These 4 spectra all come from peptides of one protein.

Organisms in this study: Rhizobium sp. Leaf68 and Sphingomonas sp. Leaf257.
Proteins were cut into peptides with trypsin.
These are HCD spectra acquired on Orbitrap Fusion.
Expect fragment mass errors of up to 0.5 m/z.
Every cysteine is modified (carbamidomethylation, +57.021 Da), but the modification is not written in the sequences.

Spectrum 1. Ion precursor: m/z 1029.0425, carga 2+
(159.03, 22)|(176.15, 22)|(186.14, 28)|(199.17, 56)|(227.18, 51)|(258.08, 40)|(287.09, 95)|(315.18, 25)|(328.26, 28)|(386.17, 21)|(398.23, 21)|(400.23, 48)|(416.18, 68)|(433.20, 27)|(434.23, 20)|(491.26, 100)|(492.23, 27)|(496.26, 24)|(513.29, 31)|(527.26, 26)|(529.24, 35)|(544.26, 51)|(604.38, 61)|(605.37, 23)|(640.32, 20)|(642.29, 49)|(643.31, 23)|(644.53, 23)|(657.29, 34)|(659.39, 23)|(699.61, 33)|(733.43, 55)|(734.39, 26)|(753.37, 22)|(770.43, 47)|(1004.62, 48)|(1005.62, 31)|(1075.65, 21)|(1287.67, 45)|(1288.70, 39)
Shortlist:
#1 LITGQEQPDAGTIEIGSTVK (99%)
Peak assignments: y5 at 491.26, y6 at 604.38, a2 at 199.17, y7 at 733.43, b2 at 227.18, b6 at 642.29, y10 at 1004.62, b7 at 770.43, y13 at 1287.67, y13 isotope at 1288.70, y10 isotope at 1005.62, b5 at 513.29, b3 at 328.26, y5 isotope at 492.23, y7 isotope at 734.39, b5-NH3 at 496.26, y13++ at 644.53, b6 isotope at 643.31, y6 isotope at 605.37, b7-NH3 at 753.37, y11 at 1075.65, y4 at 434.23

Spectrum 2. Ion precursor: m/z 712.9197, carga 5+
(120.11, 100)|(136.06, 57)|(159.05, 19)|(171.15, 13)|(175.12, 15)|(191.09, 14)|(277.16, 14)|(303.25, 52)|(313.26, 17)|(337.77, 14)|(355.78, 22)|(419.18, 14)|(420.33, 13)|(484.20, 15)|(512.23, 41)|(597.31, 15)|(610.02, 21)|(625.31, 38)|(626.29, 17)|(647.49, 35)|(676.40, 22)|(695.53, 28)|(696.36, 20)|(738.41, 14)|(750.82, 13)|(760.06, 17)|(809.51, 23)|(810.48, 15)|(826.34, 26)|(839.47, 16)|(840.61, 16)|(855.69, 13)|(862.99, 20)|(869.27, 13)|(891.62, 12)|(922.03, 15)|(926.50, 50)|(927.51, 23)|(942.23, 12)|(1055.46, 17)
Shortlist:
#1 LCTHILAFEGDSHVEWFEGNYESYEEDKR (99%)
Peak assignments: immonium F at 120.11, immonium Y at 136.06, y2 at 303.25, y7 at 926.50, b4 at 512.23, b5 at 625.31, y11++ at 695.53, y20+++ at 826.34, b7 at 809.51, y7 isotope at 927.51, y5 at 676.40, y9++ at 610.02, immonium W at 159.05, y8 at 1055.46, b5 isotope at 626.29, b5++ at 313.26, y12++ at 760.06, y6 at 839.47, y1 at 175.12, b7 isotope at 810.48, b6 at 738.41, b15++ at 855.69, y21+++ at 869.27

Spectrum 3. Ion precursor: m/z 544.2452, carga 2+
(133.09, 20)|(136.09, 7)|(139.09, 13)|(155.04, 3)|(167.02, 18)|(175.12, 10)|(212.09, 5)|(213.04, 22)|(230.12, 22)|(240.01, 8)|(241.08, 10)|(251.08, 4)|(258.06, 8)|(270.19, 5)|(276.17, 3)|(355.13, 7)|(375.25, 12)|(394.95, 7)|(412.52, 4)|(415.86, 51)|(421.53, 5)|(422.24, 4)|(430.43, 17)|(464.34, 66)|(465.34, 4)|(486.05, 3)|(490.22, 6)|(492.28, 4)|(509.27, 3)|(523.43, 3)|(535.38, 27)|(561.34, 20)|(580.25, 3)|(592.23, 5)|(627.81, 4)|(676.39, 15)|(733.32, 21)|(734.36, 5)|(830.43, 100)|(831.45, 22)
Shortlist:
#1 CPPGDADVTR (99%)
Peak assignments: y8 at 830.43, y9++ at 464.34, y8++ at 415.86, p-H2O++ at 535.38, y8 isotope at 831.45, a2 at 230.12, y7 at 733.32, y5 at 561.34, a1 at 133.09, y6 at 676.39, y3 at 375.25, y1 at 175.12, b2-NH3 at 241.08, b2-H2O at 240.01, b2 at 258.06, b3 at 355.13, y4 at 490.22, y7 isotope at 734.36, y2 at 276.17, b6-H2O at 580.25, b5-H2O at 509.27

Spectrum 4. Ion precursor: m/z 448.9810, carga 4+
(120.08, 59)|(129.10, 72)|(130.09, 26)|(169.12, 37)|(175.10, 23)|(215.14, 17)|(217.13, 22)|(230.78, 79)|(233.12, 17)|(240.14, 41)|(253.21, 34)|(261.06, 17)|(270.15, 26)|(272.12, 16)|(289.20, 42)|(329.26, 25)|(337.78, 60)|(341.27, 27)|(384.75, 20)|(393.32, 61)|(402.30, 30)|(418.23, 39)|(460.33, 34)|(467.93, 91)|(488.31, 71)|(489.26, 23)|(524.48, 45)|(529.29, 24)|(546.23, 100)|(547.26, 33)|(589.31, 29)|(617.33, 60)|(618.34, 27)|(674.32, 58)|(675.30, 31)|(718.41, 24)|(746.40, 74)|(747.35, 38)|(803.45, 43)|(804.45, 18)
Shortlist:
#1 IRAFEELMEKQENR (99%)
Peak assignments: y4 at 546.23, y7++ at 467.93, b6 at 746.40, b4 at 488.31, y5++ at 337.78, b5 at 617.33, immonium F at 120.08, y5 at 674.32, y8++ at 524.48, y6 at 803.45, y2 at 289.20, y3 at 418.23, b6 isotope at 747.35, b2-NH3 at 253.21, y4 isotope at 547.26, y5 isotope at 675.30, y6++ at 402.30, b5 isotope at 618.34, b3 at 341.27, b2 at 270.15, y4-NH3 at 529.29, a6 or y11-NH3++ at 718.41, y1 at 175.10, b4 isotope at 489.26, y6 isotope at 804.45, y2-NH3 at 272.12

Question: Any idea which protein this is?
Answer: Energy-dependent translational throttle protein EttA (ettA, A0A147J373, Sphingomonas sanguinis).

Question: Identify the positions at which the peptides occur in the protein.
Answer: CPPGDADVTR (157-166), IRAFEELMEKQENR (295-308), LITGQEQPDAGTIEIGSTVK (372-391), LCTHILAFEGDSHVEWFEGNYESYEEDKR (511-539).

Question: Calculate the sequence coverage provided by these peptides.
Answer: 13% (73 of 559 residues).